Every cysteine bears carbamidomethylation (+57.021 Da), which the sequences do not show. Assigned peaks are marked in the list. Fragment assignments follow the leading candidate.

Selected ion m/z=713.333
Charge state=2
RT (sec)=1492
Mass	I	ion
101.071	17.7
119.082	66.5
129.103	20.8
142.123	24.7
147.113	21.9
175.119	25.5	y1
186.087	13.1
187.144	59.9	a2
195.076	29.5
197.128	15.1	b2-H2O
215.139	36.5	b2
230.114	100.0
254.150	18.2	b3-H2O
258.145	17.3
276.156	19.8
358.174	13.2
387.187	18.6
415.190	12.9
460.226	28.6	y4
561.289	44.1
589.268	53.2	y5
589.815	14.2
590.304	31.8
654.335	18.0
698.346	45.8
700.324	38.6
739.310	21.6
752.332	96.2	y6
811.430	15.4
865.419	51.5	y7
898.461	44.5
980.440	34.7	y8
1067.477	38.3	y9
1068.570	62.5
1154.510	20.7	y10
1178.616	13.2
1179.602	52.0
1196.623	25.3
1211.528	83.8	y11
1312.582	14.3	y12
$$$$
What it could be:
* LTGSSDLYENNGR - 99%
Calculated mass: 1424.6532 Da | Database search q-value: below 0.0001 | From protein: Isoamylase (iam, Q0RNW9) | Species: Frankia alni | Order taken from the database: N10-G12
Another precursor seems to contribute: TQQGLSLHGVEEK, charge 2, m/z 713.37; its peaks: y1 (147.113), b2 (230.114), y2 (276.156), b3 (358.174), y5 (561.289), y6 (698.346), y7 (811.430), y8 (898.461), y10 (1068.570), y11 (1196.623)

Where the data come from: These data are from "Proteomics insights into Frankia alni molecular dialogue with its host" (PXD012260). Species: Frankia alni ACN14a. Protease: trypsin. For these measurements the instrument was Q Exactive.